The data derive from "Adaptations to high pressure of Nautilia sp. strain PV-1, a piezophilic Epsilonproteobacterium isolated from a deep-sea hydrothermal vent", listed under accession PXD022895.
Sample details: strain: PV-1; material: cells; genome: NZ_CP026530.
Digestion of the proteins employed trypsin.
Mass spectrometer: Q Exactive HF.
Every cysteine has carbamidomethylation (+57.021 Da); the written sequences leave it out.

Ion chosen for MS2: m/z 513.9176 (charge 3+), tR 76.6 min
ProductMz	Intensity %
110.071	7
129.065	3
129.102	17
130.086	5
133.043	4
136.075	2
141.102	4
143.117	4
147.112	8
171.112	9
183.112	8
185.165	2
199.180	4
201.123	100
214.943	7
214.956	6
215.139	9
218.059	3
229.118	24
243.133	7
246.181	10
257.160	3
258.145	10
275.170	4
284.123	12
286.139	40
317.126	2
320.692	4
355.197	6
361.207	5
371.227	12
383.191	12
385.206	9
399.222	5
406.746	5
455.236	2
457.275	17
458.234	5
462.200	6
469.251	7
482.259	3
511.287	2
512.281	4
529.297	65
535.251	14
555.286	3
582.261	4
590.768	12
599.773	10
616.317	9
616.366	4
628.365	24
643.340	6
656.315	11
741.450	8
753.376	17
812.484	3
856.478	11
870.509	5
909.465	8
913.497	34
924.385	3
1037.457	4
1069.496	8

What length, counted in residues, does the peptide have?
The peptide is 13 residues long.

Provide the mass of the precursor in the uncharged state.
With 1.00728 as the proton mass, (m/z − 1.00728) × 3 = 1538.731 Da.

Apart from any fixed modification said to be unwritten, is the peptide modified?
No reportable modification.

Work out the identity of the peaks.
y(1) 147.112
y(2) 275.170
y(4) 469.251
y(5) 616.317
y(6) 753.376
y(8) 909.465
y(8)++ 455.236
y(9) 1069.496
y(9)++ 535.251
y(10)++ 599.773
y(11)++ 656.315
b(2) 229.118
y(1)-H2O 129.102
y(1)-NH3 130.086
y(2)-H2O 257.160
y(2)-NH3 258.145
y(10)-H2O++ 590.768
a(2) 201.123
int CGV 317.126
imm. H 110.071
imm. C(cam) 133.043

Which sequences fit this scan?
DLLECGVHFGHQK, 99%

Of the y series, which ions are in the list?
y1, y2, y4, y5, y6, y8, y9, y10 and y11.